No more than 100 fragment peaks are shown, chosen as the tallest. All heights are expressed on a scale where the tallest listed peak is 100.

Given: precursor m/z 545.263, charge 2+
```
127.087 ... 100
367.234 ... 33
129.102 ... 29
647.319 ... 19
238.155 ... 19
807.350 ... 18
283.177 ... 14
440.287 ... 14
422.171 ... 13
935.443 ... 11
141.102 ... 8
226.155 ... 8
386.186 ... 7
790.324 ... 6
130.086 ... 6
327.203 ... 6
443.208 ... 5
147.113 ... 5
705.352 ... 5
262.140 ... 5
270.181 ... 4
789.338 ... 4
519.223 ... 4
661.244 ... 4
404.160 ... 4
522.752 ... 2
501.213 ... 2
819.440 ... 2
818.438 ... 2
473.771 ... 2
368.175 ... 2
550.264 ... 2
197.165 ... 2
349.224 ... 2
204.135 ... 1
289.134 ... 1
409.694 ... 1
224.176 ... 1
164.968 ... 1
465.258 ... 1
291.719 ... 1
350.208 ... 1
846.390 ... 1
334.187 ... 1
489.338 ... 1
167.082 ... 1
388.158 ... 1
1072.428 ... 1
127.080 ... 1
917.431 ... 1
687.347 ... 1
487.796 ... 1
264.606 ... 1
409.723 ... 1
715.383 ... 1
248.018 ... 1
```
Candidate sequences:
1) [Carbamidomethyl]-PKC[Carbamidomethyl]PKC[Carbamidomethyl]DK, 80%
Neutral mass: 1088.511 Da
Matched peaks: a1 = 127.087; y1-18 = 129.102; y1-17 = 130.086; y1 = 147.113; internal PK = 226.155; y2 = 262.140; b2 = 283.177; internal KC[Carbamidomethyl] = 289.134; internal KC[Carbamidomethyl]P = 386.186; y3-18 = 404.160; y3 = 422.171; b3 = 443.208; internal PKC[Carbamidomethyl]D = 501.213; y4 = 550.264; y5 = 647.319; y6-18 = 789.338; y6-17 = 790.324; y6 = 807.350; y7-18 = 917.431; y7 = 935.443

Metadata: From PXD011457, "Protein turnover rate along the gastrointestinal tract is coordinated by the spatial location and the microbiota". The analysed material came from Mus musculus. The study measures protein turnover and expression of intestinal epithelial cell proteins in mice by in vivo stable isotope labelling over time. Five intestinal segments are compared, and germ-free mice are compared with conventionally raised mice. Proteins were proteolysed with trypsin. The experiment used HCD for fragmentation.